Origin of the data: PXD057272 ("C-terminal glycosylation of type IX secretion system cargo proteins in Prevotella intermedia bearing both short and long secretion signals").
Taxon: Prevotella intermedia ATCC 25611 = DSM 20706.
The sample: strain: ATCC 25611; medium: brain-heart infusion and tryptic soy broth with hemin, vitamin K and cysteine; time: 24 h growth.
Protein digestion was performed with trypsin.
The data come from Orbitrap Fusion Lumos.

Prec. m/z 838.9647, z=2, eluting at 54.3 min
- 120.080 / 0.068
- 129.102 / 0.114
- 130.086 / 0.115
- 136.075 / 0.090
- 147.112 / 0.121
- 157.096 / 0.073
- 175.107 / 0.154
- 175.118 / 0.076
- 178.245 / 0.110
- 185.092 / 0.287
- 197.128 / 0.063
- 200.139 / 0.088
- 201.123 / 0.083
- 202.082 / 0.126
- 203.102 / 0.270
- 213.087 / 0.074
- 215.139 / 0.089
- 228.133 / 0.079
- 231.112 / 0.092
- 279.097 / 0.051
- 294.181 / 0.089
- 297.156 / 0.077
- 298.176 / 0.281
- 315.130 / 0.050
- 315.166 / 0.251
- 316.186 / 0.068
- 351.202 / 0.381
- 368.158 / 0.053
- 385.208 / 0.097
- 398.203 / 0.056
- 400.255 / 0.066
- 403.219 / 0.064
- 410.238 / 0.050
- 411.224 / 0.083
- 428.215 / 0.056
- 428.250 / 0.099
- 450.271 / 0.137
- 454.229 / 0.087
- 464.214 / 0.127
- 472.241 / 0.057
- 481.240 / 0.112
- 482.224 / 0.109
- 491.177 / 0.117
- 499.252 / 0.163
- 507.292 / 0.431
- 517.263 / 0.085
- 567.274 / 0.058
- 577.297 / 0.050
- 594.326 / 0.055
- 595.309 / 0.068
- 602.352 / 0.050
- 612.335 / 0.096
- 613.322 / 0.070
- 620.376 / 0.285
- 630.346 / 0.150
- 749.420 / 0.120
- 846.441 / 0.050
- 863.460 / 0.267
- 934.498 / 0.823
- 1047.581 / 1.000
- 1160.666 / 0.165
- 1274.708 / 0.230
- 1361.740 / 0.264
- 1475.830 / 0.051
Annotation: 147.112 y1 +K, 294.181 y2 +F, 351.202 y3 +G, 450.271 y4 +V, 507.292 y5 +G, 620.376 y6 +L, 749.420 y7 +E, 863.460 y8 +N, 934.498 y9 +A, 1047.581 y10 +I, 1160.666 y11 +I, 1274.708 y12 +N, 1361.740 y13 +S, 203.102 b2 +TT, 316.186 b3 +L, 403.219 b4 +S, 517.263 b5 +N, 630.346 b6 +I, 129.102 y1-H2O, 130.086 y1-NH3, 846.441 y8-NH3, 185.092 b2-H2O, 298.176 b3-H2O, 385.208 b4-H2O, 499.252 b5-H2O, 612.335 b6-H2O, 613.322 b6-NH3, 175.107 a2, 602.352 a6, 157.096 internal-GV, 197.128 internal-TL-H2O, 200.139 internal-NI-CO, 201.123 internal-LS, 202.082 internal-SN, 215.139 internal-TL, 228.133 internal-NI, 297.156 internal-LSN-H2O, 315.130 internal-ANE, 315.166 internal-LSN, 428.215 internal-IANE, 428.250 internal-LSNI, 120.080 Imm-F
Possible sequences:
  TTLSNIIANELGVGFK (confidence 99%)
Modifications: none | Theoretical neutral mass: 1675.9145 Da | Error: +0.2 ppm | Explained intensity: 82% | Bond coverage: 14 of 15 | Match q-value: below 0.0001 | Observed mass: 1675.915 Da | Order taken from the database: none